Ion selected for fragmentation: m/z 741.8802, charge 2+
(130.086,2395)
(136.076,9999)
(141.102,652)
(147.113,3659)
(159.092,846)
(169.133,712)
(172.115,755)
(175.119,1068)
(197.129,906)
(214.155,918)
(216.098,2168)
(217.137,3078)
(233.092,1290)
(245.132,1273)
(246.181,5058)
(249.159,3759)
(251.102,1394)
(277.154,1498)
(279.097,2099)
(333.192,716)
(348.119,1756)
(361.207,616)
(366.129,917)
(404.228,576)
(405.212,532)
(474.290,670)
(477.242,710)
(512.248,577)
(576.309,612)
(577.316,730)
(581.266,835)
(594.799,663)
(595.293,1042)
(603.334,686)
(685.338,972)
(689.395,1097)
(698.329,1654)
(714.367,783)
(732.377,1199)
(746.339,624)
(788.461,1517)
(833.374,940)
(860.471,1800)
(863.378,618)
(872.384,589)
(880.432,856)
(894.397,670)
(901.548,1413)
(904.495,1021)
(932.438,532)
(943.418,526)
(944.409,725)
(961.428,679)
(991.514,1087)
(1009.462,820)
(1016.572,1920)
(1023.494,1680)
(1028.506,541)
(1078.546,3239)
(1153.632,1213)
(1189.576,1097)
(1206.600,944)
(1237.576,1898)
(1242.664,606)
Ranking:
  LYQSMKEELDVK | secure
Modified residues: none
Molecular formula: C65H107N15O22S
Matched intensity: 50%
Protein match: Proliferation marker protein Ki-67 (Mki67, E9PVX6)
Residues: 231-242
Protein's organism: Mus musculus
Observed mass: 1481.746 Da
Residues whose order the peaks leave open: none
Fragment matches:
147.113	y(1)
246.181	y(2)
361.207	y(3)
474.290	y(4)
603.334	y(5)
732.377	y(6)
860.471	y(7)
991.514	y(8)
1078.546	y(9)
1206.600	y(10)
685.338	y(11)^2
277.154	b(2)
405.212	b(3)
1009.462	b(8)
1237.576	b(10)
130.086	y(1)-NH3
714.367	y(6)-H2O
1189.576	y(10)-NH3
594.799	y(10)-H2O^2
595.293	y(10)-NH3^2
249.159	a(2)
136.076	imm. Y
Further peaks fit a co-eluting peptide: SQIHDIVLVGGSTR, charge 2, m/z 741.41; its peaks: y(1) 175.119, b(2) 216.098, y(5) 477.242, y(6) 576.309, b(5) 581.266, y(7) 689.395, y(8) 788.461, y(9) 901.548, y(10) 1016.572, y(11) 1153.632

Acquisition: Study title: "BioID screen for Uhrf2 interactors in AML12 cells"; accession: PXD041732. The sample is from Mus musculus. Experimental condition: strain: AML12; material: hepatocyte cell line cells; genotype: doxycycline-inducible Uhrf2-BioID; treatment: doxycycline + MG-132; dose: doxycycline 10 ug/ml, MG-132 5 uM; medium: DMEM, 10% FBS, 1% penicillin/streptomycin, 50 uM biotin; extract: streptavidin pull-down of biotinylated proteins. The proteins had been digested by trypsin. Mass spectrometer: Q Exactive HF.